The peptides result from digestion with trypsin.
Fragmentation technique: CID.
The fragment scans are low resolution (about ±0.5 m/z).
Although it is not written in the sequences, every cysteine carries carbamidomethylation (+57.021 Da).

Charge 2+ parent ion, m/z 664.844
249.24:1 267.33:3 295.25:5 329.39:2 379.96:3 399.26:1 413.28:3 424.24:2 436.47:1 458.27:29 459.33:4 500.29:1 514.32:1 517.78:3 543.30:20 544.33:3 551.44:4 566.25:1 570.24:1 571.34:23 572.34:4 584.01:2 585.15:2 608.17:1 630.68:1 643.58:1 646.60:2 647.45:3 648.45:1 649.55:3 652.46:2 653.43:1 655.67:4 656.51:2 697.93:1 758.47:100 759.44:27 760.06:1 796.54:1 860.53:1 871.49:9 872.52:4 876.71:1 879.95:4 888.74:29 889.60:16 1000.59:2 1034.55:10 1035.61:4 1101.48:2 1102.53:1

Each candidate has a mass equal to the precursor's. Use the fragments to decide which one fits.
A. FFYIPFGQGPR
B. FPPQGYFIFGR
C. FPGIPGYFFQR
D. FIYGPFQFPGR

Option A: FFYIPFGQGPR. Matched b and y ions: 12 for A, 0 for B, 2 for C and 3 for D.

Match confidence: 0.99
Labelled peaks: 758.47 -> y7, 458.27 -> b3, 759.44 -> y7 isotope, 571.34 -> b4, 543.30 -> a4, 1034.55 -> y9, 871.49 -> y8, 295.25 -> b2, 459.33 -> b3 isotope, 572.34 -> b4 isotope, 872.52 -> b7, 1035.61 -> y9 isotope, 267.33 -> a2, 379.96 -> y7++, 517.78 -> y9++, 1000.59 -> b8